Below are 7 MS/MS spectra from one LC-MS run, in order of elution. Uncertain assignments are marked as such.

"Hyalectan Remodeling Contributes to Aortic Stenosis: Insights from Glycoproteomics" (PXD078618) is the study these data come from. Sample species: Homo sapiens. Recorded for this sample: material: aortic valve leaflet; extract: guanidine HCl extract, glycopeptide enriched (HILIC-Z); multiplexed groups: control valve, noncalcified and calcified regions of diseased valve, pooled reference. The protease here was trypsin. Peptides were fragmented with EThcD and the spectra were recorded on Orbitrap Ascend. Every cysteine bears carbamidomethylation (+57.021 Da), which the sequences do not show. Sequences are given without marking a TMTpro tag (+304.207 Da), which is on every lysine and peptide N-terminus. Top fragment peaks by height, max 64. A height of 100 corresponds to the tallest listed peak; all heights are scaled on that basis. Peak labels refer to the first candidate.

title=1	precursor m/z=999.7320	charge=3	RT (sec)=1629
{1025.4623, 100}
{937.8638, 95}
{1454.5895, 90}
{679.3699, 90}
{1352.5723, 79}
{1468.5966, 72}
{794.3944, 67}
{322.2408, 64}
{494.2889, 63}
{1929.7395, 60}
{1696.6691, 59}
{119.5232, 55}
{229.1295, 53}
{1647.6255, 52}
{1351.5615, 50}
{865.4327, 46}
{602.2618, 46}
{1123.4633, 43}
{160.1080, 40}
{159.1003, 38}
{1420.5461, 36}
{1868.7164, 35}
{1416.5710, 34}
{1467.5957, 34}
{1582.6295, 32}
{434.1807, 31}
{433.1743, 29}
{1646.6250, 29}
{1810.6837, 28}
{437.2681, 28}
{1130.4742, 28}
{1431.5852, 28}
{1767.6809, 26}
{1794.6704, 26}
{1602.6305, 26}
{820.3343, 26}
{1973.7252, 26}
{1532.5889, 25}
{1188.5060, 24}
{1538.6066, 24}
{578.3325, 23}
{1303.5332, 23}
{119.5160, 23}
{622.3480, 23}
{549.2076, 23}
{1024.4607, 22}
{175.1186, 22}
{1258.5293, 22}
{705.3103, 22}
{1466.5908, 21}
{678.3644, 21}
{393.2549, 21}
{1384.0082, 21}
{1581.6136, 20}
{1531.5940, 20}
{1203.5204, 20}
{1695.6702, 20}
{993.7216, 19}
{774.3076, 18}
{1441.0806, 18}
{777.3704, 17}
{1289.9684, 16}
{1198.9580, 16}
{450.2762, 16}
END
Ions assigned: 1025.4623 [c7], 937.8638 [y16 2+], 679.3699 [c4], 1352.5723 [c10], 794.3944 [c5], 494.2889 [c2], 1696.6691 [c13], 1647.6255 [z14+H], 1351.5615 [c10-H], 865.4327 [c6], 602.2618 [y10 2+], 1123.4633 [b8], 159.1003 [z1], 1420.5461 [c23 2+], 1868.7164 [c15], 1416.5710 [z12], 1467.5957 [c11], 1582.6295 [c12], 434.1807 [z3+H], 433.1743 [z3], 1646.6250 [z14], 1810.6837 [c14-H], 437.2681 [c1], 1130.4742 [z9], 1794.6704 [b14], 820.3343 [z6+H], 1973.7252 [z17], 1532.5889 [z13 13C], 1188.5060 [z10+H], 1303.5332 [z11+H], 622.3480 [c3], 549.2076 [z4+H], 1024.4607 [c7-H], 175.1186 [y1], 705.3103 [z5+H], 1466.5908 [c11-H], 678.3644 [c4-H], 1581.6136 [c12-H], 1531.5940 [z13], 1203.5204 [y10], 1695.6702 [c13-H], 993.7216 [precursor-H2O 3+], 774.3076 [y13 2+], 777.3704 [b5]
Possible identities: {"DGQGDACDPDDDNDGVPDDRDNCR": "high"}
Modifications: only the fixed ones; Bonds covered: 16 of 23

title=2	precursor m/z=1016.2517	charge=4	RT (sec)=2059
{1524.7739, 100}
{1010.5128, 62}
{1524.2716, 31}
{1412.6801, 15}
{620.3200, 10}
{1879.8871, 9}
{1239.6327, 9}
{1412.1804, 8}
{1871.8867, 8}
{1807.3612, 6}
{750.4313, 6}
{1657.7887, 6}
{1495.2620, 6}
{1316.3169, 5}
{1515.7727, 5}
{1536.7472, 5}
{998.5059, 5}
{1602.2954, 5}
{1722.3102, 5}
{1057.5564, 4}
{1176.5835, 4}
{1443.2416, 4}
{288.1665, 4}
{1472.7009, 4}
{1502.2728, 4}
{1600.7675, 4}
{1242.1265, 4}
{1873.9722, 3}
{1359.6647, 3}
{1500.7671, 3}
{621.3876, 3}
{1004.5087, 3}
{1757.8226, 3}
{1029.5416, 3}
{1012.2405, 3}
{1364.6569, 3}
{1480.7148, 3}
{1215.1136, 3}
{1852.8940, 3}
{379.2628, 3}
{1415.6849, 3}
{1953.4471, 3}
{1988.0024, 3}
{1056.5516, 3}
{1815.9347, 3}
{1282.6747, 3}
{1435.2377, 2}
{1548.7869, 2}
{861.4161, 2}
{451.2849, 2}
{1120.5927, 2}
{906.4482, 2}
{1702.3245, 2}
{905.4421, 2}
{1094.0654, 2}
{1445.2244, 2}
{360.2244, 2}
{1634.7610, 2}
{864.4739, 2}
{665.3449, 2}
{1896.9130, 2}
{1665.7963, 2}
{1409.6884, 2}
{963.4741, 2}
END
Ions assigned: 1412.6801 [b20 2+ 13C], 620.3200 [y12 2+], 1239.6327 [y12], 1412.1804 [b20 2+], 750.4313 [c4], 1536.7472 [c11], 621.3876 [c3], 1852.8940 [c29 2+], 1415.6849 [b10-NH3], 861.4161 [z8], 451.2849 [c1], 1120.5927 [c7], 906.4482 [y23 3+], 360.2244 [z3+H], 1634.7610 [b12], 864.4739 [c5]
Possible identities: {"EVAENQQNQSSDPEEEKGSQPPPAAESQSSLR": "fairly high"}
Modifications: only the fixed ones; Bonds covered: 11 of 31

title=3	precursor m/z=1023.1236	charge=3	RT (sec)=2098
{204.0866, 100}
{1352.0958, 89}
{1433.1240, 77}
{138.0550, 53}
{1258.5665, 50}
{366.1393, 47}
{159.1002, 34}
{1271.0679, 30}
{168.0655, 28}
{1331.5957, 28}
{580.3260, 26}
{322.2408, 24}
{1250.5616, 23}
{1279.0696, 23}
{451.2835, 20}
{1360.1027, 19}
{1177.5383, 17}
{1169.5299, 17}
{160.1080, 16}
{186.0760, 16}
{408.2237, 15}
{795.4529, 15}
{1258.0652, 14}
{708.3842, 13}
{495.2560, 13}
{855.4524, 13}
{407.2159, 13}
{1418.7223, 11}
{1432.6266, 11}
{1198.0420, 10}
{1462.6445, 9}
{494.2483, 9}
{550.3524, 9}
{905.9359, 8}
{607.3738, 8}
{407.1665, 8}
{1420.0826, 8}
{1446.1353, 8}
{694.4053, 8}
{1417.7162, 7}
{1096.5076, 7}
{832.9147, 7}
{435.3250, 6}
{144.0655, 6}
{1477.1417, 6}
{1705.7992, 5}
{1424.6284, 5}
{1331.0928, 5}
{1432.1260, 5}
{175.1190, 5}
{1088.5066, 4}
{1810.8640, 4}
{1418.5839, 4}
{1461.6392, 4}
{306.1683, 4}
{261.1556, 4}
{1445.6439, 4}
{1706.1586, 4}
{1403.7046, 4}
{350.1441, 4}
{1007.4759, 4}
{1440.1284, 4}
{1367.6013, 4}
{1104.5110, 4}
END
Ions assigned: no assignments
Possible identities: no reliable match

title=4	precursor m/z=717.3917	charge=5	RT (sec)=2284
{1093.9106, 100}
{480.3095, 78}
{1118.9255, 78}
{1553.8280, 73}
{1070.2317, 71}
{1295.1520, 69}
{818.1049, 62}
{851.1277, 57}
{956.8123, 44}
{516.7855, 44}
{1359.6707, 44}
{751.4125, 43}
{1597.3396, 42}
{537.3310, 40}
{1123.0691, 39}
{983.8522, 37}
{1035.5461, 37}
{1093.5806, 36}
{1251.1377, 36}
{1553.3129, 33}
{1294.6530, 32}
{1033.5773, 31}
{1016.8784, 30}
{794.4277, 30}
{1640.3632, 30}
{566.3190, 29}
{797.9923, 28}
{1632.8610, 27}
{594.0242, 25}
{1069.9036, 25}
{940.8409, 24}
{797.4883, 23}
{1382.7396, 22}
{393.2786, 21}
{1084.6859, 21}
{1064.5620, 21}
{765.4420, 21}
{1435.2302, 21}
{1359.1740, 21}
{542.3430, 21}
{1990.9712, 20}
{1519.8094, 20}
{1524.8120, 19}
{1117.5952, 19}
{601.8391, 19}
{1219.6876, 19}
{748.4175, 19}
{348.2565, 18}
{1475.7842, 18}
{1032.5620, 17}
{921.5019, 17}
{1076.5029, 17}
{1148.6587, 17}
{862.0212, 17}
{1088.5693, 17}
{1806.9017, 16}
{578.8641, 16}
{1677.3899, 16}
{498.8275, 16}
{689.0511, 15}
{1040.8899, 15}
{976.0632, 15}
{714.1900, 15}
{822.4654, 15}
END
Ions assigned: 480.3095 [c2], 1070.2317 [y28 3+ 13C], 1295.1520 [c26 2+ 13C], 818.1049 [y20 3+], 851.1277 [y21 3+], 1359.6707 [c27 2+ 13C], 751.4125 [y18 3+], 537.3310 [c3], 1035.5461 [z27 3+], 1251.1377 [c25 2+], 1294.6530 [c26 2+], 794.4277 [y19 3+], 797.9923 [z9 2+ 13C], 1069.9036 [y28 3+], 797.4883 [z9 2+], 393.2786 [c1], 1084.6859 [z4+H], 1064.5620 [z28 3+], 765.4420 [c5], 1359.1740 [c27 2+], 542.3430 [z4 2+], 1990.9712 [c20], 1519.8094 [c13], 1219.6876 [c10], 748.4175 [b5], 348.2565 [a1], 1032.5620 [b8], 921.5019 [z23 3+], 1148.6587 [c9], 578.8641 [y5 2+], 498.8275 [z3 2+], 689.0511 [z16 3+], 1040.8899 [y27 3+], 822.4654 [c6]
Possible identities: {"ASGVEGQVVAEGNDGGGGAGRPSLGSEKK": "high"}
Modifications: only the fixed ones; Bonds covered: 15 of 28

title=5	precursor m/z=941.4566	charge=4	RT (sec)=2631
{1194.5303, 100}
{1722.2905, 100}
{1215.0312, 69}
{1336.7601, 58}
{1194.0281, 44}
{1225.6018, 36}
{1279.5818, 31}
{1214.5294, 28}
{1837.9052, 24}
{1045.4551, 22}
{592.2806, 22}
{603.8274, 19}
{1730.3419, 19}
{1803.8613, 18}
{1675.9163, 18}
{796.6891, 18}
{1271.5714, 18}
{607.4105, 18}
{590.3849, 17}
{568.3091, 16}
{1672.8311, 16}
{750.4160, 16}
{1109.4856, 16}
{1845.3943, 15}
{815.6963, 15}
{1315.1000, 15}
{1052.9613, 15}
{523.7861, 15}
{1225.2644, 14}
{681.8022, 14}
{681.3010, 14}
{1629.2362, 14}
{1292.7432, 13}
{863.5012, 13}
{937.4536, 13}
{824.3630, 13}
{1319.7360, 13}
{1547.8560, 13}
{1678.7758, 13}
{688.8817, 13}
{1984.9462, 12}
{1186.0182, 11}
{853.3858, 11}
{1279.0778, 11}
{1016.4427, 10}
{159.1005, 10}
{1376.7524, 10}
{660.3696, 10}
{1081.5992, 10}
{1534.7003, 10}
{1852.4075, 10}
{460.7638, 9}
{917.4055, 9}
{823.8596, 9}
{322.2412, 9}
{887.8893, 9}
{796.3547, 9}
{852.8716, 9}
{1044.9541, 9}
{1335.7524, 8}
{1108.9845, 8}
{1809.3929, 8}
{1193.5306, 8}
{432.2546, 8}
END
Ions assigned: 1194.5303 [y24 2+ 13C], 1215.0312 [z25 2+ 13C], 1336.7601 [c11], 1194.0281 [y24 2+], 1279.5818 [y26 2+ 13C], 1214.5294 [z25 2+], 1675.9163 [c15], 796.6891 [y24 3+ 13C], 1271.5714 [y11-H2O], 607.4105 [c3], 590.3849 [b3], 750.4160 [b4], 1109.4856 [z22 2+ 13C], 1052.9613 [y21 2+], 863.5012 [b5], 824.3630 [z15 2+ 13C], 1319.7360 [b11], 1547.8560 [c14], 1186.0182 [z24 2+], 1279.0778 [y26 2+], 1016.4427 [z20 2+], 159.1005 [z1], 1376.7524 [b12], 1081.5992 [c8], 823.8596 [z15 2+], 887.8893 [z17 2+], 796.3547 [y24 3+], 1044.9541 [z21 2+], 1335.7524 [c11-H], 1108.9845 [z22 2+]
Possible identities: {"SVVCLGSGAALGPGQGEAGAGTGQSCPTGSRPPDM[Oxidation]R": "fairly high"}
Modifications: oxidation on M35; Bonds covered: 13 of 35

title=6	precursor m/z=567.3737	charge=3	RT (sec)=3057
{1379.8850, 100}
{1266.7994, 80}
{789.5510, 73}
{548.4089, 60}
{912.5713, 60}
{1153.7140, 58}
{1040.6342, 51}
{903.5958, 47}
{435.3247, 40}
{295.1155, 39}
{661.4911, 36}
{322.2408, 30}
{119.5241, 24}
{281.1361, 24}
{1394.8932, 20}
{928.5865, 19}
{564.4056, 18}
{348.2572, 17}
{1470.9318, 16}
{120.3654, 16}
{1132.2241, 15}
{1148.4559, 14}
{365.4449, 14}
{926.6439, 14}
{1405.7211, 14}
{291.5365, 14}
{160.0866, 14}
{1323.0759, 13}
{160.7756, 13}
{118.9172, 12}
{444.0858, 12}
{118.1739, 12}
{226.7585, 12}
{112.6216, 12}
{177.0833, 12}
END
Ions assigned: 789.5510 [c4], 548.4089 [c2], 912.5713 [z5], 1153.7140 [z7], 903.5958 [c5], 435.3247 [c1], 661.4911 [c3], 928.5865 [y5], 564.4056 [y2]
Possible identities: {"LILQNHILK": "high"}
Modifications: only the fixed ones; Bonds covered: 6 of 8

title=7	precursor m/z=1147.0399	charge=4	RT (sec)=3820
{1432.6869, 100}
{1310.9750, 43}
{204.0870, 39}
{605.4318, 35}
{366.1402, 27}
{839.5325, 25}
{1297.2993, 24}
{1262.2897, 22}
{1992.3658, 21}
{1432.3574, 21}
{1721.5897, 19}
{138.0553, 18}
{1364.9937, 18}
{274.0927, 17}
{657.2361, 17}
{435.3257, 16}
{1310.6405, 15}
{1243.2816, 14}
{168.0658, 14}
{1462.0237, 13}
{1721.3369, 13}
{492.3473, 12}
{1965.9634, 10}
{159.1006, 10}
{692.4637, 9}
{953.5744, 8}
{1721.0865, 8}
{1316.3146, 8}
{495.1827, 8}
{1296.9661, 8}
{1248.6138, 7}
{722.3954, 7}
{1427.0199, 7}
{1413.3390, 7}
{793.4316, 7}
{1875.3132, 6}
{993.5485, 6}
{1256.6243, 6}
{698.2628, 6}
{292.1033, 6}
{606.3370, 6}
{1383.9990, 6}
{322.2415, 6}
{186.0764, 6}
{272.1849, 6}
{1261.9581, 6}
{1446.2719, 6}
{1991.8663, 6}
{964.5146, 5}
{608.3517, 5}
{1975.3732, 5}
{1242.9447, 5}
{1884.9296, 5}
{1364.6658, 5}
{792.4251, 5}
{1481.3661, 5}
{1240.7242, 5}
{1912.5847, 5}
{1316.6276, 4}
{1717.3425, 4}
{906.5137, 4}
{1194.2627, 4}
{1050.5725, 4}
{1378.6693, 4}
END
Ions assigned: no assignments
Possible identities: no reliable match